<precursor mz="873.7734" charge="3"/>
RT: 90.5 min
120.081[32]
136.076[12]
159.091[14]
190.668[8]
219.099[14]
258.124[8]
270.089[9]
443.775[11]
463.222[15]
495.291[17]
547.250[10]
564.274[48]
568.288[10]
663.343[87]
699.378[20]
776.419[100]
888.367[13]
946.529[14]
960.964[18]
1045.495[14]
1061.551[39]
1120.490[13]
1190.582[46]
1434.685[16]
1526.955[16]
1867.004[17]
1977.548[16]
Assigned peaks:
  120.081 immonium F
  159.091 immonium W
  258.124 b2
  463.222 y4
  547.250 y5-NH3
  564.274 y5
  568.288 b6-H2O
  663.343 y6
  699.378 b7
  776.419 y7
  946.529 y9
  960.964 y18^2
  1061.551 y10
  1190.582 y11
Assignment: AWSLAGLPADNFSVEN[+0.9840]GIIVTNSSR
Match confidence: 90%
Formula: C115H179N31O39; Calculated mass: 2618.2976 Da; Mass error: +0.3 ppm; Backbone bonds with an ion: 9 of 24; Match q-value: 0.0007; Precursor neutral mass: 2618.298 Da

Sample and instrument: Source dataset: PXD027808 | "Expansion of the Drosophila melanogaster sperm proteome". The analysed material came from Drosophila melanogaster. Recorded for this sample: strain: w1118; material: sperm from seminal vesicles; time: 7 days old; medium: cornmeal medium. The digesting enzyme was trypsin. The spectra were recorded on Q Exactive.